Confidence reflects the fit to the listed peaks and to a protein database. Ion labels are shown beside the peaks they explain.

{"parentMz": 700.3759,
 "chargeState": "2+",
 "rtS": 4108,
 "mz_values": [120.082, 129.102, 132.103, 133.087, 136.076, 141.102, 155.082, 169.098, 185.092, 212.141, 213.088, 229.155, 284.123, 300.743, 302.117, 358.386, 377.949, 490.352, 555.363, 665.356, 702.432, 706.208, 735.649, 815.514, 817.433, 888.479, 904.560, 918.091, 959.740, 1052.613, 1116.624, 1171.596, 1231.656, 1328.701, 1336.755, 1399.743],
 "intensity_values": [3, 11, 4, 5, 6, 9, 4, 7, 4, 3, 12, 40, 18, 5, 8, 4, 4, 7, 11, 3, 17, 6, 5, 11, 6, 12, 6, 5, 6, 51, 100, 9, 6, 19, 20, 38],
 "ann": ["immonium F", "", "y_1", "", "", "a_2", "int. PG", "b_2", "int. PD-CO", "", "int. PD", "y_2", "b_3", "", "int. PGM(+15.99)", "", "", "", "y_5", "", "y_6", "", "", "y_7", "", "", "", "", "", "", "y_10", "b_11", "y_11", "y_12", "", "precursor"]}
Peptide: APDPGM(+15.99)LFGRIPL, probability 99%
Formula: C64H102N16O17S
Calculated mass: 1398.7330 Da
Mass error: +3.1 ppm
Share of listed intensity explained: 66%
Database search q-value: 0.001
Source protein: U8 snoRNA-decapping enzyme (NUDT16, Q96DE0)
Residues: 29-41
Organism: Homo sapiens
Neutral mass: 1398.737 Da
Order taken from the database: P4-M6, G9-I11

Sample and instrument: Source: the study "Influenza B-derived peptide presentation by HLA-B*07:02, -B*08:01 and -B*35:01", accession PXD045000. In terms of species, the sample is from Homo sapiens. Experimental condition: strain: C1R.B*07:02; material: B-lymphoblastoid cells; genotype: transfected with HLA-B*07:02; treatment: uninfected; extract: HLA class I peptides immunopurified with W6/32 antibody; fraction: pool 3. Digestion protocol: none (no protease). Acquisition was done on Q Exactive.